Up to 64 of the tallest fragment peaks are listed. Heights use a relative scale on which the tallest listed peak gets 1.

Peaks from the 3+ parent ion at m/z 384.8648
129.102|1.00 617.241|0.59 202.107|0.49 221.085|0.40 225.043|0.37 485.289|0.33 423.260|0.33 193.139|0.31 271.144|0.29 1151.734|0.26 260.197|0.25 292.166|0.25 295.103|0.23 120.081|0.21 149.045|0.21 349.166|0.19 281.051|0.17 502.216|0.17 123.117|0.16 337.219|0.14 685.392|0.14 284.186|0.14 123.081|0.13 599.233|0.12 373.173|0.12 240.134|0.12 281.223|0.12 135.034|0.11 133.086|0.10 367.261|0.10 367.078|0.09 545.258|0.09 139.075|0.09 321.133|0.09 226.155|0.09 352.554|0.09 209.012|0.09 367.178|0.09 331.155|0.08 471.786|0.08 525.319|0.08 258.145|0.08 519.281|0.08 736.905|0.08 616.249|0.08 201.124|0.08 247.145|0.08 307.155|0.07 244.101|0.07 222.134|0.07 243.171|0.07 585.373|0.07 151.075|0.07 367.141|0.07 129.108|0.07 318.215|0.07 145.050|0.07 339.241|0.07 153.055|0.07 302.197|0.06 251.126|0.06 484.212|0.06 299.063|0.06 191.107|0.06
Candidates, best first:
- KEDEDIYKL: confident
Mods: none
Chemical formula: C51H81N11O19
Calculated monoisotopic mass: 1151.5710 Da
Mass error: +1.3 ppm
Intensity explained: 18%
Bond coverage: 6 of 8
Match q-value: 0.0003
Taxon: Homo sapiens
Observed mass: 1151.573 Da
Annotated peaks: y2 (260.20) | y3 (423.26) | b2 (258.15) | b3 (373.17) | b4 (502.22) | b5 (617.24) | y2-NH3 (243.17) | b2-H2O (240.13) | b5-H2O (599.23)

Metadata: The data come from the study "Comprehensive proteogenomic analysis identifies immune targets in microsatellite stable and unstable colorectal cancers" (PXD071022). The origin of the sample is Homo sapiens. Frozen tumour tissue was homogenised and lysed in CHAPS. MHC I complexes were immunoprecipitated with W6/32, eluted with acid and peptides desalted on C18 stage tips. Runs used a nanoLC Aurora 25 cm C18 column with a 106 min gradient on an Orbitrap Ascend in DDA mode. Experimental condition: material: primary tumor tissue (colon); clinical group: colorectal adenocarcinoma; extract: HLA class I peptides (W6/32 immunoprecipitation). The spectra come from peptides that were not subjected to protease digestion. Instrument: Orbitrap Ascend.